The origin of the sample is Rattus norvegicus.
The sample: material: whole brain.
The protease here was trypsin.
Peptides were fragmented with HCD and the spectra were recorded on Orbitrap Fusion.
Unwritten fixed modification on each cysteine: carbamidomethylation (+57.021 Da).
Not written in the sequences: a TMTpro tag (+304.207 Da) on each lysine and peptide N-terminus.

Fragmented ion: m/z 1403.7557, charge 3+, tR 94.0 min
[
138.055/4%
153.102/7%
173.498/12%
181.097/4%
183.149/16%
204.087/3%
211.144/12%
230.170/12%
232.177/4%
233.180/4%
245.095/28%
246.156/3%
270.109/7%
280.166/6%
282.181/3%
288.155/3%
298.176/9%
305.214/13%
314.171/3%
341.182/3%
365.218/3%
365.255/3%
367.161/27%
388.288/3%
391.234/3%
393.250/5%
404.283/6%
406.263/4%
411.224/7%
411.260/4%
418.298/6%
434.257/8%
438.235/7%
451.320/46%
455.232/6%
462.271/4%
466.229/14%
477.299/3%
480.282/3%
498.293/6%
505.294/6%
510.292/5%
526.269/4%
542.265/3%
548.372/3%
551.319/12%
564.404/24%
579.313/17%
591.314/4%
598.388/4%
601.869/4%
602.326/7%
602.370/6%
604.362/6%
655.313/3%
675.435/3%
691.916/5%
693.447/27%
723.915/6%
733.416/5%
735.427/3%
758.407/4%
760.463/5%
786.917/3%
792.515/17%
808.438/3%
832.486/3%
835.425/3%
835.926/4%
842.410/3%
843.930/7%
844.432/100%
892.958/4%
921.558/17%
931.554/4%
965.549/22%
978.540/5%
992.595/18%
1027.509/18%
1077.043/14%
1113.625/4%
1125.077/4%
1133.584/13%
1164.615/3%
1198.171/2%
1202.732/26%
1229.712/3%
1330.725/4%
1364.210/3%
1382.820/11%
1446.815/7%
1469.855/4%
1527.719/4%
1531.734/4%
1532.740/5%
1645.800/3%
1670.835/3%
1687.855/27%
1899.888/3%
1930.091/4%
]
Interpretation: EAVRPSAVSEGQGDPPGDVLPISLSPM[Oxidation]PLAEVELK (99%)
PTMs: oxidation on M27; Calculated monoisotopic mass: 4208.2536 Da; Precursor error: -2.0 ppm; Backbone bonds with an ion: 20 of 34; Protein's organism: Rattus norvegicus; Measured neutral mass: 4208.245 Da; Order taken from the database: P5-E10, G11-Q12, P16-D18, P21-S25, P26-M27, P28-L29
Labelled peaks: y1 at 451.320; y2 at 564.404; y3 at 693.447; y4 at 792.515; y5 at 921.558; y6 at 992.595; y8 at 1202.732; y8++ at 601.869; y10 at 1446.815; y10++ at 723.915; b1 at 434.257; b2 at 505.294; b3 at 604.362; b4 at 760.463; b10 at 1330.725; b12++ at 758.407; b13++ at 786.917; b14 at 1687.855; b14++ at 844.432; b15++ at 892.958; b18++ at 1027.509; b19++ at 1077.043; b20++ at 1133.584; y3-H2O at 675.435; y10-CH4SO at 1382.820; y10-CH4SO++ at 691.916; y11-CH4SO at 1469.855; b14-NH3 at 1670.835; b14-H2O++ at 835.425; b14-NH3++ at 835.926; b20-NH3++ at 1125.077; a1 at 406.263; a2 at 477.299; int LP-CO at 183.149; int LP at 211.144; int PM[Oxidation] at 245.095; int GDP at 270.109; int PIS-H2O at 280.166; int PLA at 282.181; int SLS at 288.155; int PIS at 298.176; int LAE at 314.171; int GDPP at 367.161; int PLAE at 411.224; int LPIS at 411.260; int PM[Oxidation]PL at 455.232; int PPGDV at 466.229; int PISLS at 498.293; int PLAEV at 510.292; int PM[Oxidation]PLA at 526.269; int PPGDVL at 579.313; int PM[Oxidation]PLAE at 655.313; cleaved tag at 305.214; y8++ 13C at 602.370